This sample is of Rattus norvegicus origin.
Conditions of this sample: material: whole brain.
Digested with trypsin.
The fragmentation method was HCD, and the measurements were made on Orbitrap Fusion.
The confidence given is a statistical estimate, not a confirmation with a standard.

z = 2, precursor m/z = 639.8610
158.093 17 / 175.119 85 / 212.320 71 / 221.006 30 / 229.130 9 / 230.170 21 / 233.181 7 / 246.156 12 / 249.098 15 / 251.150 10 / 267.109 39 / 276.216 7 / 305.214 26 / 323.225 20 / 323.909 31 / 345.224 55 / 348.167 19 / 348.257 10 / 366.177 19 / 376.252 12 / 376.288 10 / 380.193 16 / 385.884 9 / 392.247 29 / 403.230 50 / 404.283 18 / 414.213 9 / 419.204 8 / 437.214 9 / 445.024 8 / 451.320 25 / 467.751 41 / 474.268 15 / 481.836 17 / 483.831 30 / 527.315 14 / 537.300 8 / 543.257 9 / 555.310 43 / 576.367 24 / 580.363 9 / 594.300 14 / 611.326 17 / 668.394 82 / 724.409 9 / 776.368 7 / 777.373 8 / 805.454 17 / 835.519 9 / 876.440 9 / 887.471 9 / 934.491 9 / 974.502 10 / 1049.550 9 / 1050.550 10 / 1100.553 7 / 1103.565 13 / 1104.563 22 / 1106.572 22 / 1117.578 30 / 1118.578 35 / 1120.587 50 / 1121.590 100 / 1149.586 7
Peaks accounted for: 175.119 (y1+ +R), 246.156 (y2+ +A), 345.224 (y3+ +V), 474.268 (y4+ +E), 611.326 (y5+ +H), 724.409 (y6+ +I), 887.471 (y7+ +Y), 392.247 (b1+ +[+304.2071]-S), 555.310 (b2+ +Y), 668.394 (b3+ +I), 805.454 (b4+ +H), 403.230 (b4++), 934.491 (b5+ +E), 467.751 (b5++), 158.093 (y1-NH3+), 229.130 (y2-NH3+), 594.300 (y5-NH3+), 537.300 (b2-H2O+), 527.315 (a2+), 348.167 (internal-HEV-H2O), 366.177 (internal-HEV), 380.193 (internal-IHE), 414.213 (internal-YIH), 437.214 (internal-HEVA), 543.257 (internal-YIHE), 305.214 (tag ion)
Suggested sequence: [+304.2071]-SYIHEVAR
Confidence: 0.99
Modified residues: a TMTpro tag on the N-terminus | Chemical formula: C51[13C]7H92N14[15N]2O16 | Error: +1.7 ppm | Bonds covered: 7 of 7 | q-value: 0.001 | From protein: Unconventional myosin-Id (Myo1d, Q63357) | Residues: 738-745 | Order not shown by the fragments: none